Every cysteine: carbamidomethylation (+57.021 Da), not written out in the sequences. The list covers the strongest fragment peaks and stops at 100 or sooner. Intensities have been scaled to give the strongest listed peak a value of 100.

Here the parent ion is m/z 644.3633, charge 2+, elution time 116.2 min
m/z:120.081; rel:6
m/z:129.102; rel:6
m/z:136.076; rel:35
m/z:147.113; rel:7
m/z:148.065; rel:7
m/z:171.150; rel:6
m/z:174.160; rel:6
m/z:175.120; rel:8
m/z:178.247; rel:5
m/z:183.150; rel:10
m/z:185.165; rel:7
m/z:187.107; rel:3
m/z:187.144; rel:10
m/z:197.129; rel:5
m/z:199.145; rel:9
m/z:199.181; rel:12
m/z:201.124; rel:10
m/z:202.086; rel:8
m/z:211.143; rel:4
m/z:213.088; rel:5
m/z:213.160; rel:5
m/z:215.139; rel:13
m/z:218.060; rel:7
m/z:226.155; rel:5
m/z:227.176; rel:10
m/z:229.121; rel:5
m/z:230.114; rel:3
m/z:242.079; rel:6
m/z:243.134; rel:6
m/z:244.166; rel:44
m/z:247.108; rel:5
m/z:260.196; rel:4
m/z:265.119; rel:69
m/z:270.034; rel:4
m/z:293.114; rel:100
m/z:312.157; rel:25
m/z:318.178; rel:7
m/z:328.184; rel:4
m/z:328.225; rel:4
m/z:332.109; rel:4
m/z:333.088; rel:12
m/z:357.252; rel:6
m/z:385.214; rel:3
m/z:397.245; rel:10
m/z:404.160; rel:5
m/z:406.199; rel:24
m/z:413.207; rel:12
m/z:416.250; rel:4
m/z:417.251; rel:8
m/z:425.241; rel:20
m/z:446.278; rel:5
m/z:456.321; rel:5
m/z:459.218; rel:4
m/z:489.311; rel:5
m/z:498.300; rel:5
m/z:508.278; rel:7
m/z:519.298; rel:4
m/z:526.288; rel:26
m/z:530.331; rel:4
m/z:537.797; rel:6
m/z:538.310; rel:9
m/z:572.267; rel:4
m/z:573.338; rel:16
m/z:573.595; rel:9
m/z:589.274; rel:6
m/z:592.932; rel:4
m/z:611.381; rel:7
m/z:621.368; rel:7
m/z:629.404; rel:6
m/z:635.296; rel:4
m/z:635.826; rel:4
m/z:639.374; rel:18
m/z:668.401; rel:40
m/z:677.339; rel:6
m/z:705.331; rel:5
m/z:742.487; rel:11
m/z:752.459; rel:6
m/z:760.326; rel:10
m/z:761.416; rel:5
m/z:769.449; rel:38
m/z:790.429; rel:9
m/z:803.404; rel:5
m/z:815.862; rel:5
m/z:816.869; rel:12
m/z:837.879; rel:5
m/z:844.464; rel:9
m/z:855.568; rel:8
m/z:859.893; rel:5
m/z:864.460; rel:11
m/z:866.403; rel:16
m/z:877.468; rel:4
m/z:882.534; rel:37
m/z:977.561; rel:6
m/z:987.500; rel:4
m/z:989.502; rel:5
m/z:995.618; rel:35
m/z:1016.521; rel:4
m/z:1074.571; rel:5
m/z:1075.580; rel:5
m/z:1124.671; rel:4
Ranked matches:
1. YEILTPDVIPK: 99%
Mods: none
Calculated monoisotopic mass: 1286.7122 Da
Mass error: -0.1 ppm
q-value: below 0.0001
Protein match: Myosin-11 (nmy-1, Q20641)
Precursor neutral mass: 1286.712 Da
Residues whose order the peaks leave open: P6-D7
Fragment assignments: y1-H2O = 129.102 | imm. Y = 136.076 | y1 = 147.113 | int. IP-CO = 183.150 | int. VI-CO = 185.165 | int. LT-CO = 187.144 | int. LT-H2O = 197.129 | int. IL-CO = 199.181 | int. IP = 211.143 | int. PD = 213.088 | int. VI = 213.160 | int. LT = 215.139 | y2-H2O = 226.155 | int. IL = 227.176 | int. EI = 243.134 | y2 = 244.166 | a2 = 265.119 | b2 = 293.114 | int. PDV = 312.157 | int. ILT = 328.225 | y3 = 357.252 | b3 = 406.199 | int. TPDV = 413.207 | int. PDVI = 425.241 | y4 = 456.321 | y9-H2O^2+ = 489.311 | y6 = 668.401 | y7 = 769.449 | y8 = 882.534 | y9 = 995.618 | y10 = 1124.671
Likely co-fragmented peptide: GCDVIIVLVGNK (2+), giving b2 = 218.060 | y3 = 318.178 | b3 = 333.088 | y4 = 417.251 | y5 = 530.331 | y6 = 629.404 | y7 = 742.487 | y8 = 855.568

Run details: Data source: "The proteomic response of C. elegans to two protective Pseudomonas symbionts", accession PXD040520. Material from Caenorhabditis elegans was analysed. Proteins were subjected to digestion with trypsin. Spectra from Orbitrap Fusion Lumos, fragmentation method HCD.